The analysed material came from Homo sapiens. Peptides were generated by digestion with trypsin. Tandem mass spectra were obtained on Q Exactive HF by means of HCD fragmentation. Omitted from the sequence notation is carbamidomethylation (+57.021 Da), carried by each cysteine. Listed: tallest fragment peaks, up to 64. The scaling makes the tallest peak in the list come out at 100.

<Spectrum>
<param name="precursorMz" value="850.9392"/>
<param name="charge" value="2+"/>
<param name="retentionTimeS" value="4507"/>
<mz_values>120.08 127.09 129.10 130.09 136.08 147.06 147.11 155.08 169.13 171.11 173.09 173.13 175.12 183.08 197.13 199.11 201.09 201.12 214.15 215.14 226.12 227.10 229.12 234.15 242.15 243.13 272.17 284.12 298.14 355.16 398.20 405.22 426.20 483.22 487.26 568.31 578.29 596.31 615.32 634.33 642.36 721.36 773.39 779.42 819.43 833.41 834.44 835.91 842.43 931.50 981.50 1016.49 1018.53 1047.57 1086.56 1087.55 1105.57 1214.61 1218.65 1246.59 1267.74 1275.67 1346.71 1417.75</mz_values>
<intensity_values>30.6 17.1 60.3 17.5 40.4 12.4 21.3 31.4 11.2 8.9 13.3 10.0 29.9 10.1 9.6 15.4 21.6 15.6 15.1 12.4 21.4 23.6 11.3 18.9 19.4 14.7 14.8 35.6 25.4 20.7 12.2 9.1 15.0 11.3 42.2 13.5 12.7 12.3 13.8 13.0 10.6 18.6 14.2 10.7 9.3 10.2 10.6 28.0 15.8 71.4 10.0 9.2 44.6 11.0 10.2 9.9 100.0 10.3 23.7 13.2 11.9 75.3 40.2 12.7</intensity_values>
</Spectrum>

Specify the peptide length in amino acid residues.
It contains 17 residues.

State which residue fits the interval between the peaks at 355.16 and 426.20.
gap=71.04; residue=alanine (A); residue mass=71.04

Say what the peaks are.
175.12 y1, 487.26 y4, 634.33 y5, 721.36 y6, 931.50 y8, 1018.53 y9, 1105.57 y10, 1218.65 y11, 1275.67 y12, 1346.71 y13, 1417.75 y14, 155.08 b2, 284.12 b3, 355.16 b4, 426.20 b5, 483.22 b6, 596.31 b7, 1214.61 b13, 1087.55 y10-H2O, 578.29 b7-H2O, 127.09 a2, 398.20 a5, 568.31 a7, 171.11 int. GL, 173.09 int. EA-CO, 173.13 int. LS-CO, 183.08 int. EA-H2O, 199.11 int. PE-CO, 201.09 int. EA, 201.12 int. LS, 227.10 int. PE, 242.15 int. AGL, 298.14 int. PEA, 120.08 F immonium

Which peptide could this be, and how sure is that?
#1 GPEAAGLSSPLSFPSQR [99%]

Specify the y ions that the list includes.
y1, y4, y5, y6, y8, y9, y10, y11, y12, y13 and y14.

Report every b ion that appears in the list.
b2, b3, b4, b5, b6, b7 and b13.

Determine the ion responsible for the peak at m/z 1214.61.
You are looking at b13 at m/z 1214.61, which corresponds to the first 13 residues (GPEAAGLSSPLSF), charge 1+.

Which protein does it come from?
Histone-lysine N-methyltransferase, H3 lysine-79 specific (DOT1L, Q8TEK3), residues 1341 to 1357.